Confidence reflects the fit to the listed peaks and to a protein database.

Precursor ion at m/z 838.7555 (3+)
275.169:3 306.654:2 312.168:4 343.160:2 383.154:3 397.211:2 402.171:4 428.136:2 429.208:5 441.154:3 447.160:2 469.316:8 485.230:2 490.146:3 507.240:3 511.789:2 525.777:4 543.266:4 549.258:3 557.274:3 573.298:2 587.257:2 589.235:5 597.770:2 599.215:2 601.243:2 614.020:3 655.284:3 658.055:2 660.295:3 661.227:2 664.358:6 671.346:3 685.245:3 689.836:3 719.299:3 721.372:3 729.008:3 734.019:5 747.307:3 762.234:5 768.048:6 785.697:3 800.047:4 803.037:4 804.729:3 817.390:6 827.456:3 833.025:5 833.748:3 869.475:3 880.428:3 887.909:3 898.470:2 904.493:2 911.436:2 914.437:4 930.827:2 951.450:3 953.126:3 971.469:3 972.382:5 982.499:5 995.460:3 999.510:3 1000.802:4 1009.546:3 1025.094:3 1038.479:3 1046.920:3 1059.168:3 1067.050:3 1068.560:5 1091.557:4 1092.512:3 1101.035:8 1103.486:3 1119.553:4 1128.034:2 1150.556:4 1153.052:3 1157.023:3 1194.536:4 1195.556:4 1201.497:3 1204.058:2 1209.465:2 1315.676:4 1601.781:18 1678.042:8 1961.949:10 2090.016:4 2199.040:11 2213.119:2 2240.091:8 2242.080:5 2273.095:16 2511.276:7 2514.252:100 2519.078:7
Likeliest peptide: LKNEWLESHPEASISEIFEQK
Confidence in the match: 90%
Share of listed intensity explained: 35%; Bonds covered: 8 of 20; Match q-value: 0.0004; Precursor neutral mass: 2513.245 Da; Order not shown by the fragments: L1-K2, N3-W5, L6-E7, S8-I14, F18-E19, Q20-K21
Assigned peaks: 2514.25 prec; 1601.78 y14; 2273.10 y19; 2240.09 b19; 664.36 y5; 982.50 b17^2; 1119.55 b9-H2O; 275.17 y2; 880.43 y7; 671.35 b5; 1128.03 y19-H2O^2; 397.21 y6^2

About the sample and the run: Source organism: Mus musculus. The sample: material: sperm from caudal epididymis; time: 8 weeks old; multiplexed genotypes: Tmem232 knockout and wild type. The digesting enzyme was trypsin. The instrument used was timsTOF Pro. Fragments with a clear isotope pattern were recalculated as singly charged ions.